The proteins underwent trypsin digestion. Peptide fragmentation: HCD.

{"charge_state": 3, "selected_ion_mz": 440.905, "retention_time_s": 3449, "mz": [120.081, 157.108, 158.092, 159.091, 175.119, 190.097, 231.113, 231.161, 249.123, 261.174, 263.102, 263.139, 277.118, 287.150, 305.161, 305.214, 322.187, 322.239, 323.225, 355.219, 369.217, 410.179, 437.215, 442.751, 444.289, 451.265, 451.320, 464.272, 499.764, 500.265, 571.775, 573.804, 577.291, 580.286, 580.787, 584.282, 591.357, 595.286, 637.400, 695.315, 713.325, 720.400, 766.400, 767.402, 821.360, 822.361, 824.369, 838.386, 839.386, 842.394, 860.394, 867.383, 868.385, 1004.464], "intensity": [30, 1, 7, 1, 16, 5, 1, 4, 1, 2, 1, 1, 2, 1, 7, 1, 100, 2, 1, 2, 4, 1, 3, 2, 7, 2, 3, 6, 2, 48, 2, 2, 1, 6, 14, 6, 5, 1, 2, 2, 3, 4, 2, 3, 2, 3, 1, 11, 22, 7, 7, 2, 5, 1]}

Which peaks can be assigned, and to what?
120.081 immonium F, 157.108 y1-18, 158.092 y1-17, 175.119 y1, 231.161 b1^2, 249.123 int. FE-28, 263.102 int. FD, 277.118 int. FE, 305.161 y2-17, 305.214 whole tag, 322.187 y2, 369.217 b3^2, 437.215 y3, 442.751 b4^2, 500.265 b5^2, 573.804 b6^2, 584.282 y4, 591.357 b2-17, 695.315 y5-18, 713.325 y5, 720.400 b3-17, 860.394 y6

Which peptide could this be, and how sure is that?
(tmtpro)-RFEFDFR 99%

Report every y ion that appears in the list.
y1, y2, y3, y4, y5 and y6.

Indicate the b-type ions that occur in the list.
b1, b3, b4, b5 and b6.

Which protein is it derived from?
GRB10-interacting GYF protein 2 (Gigyf2, Q6Y7W8), residues 255 to 261.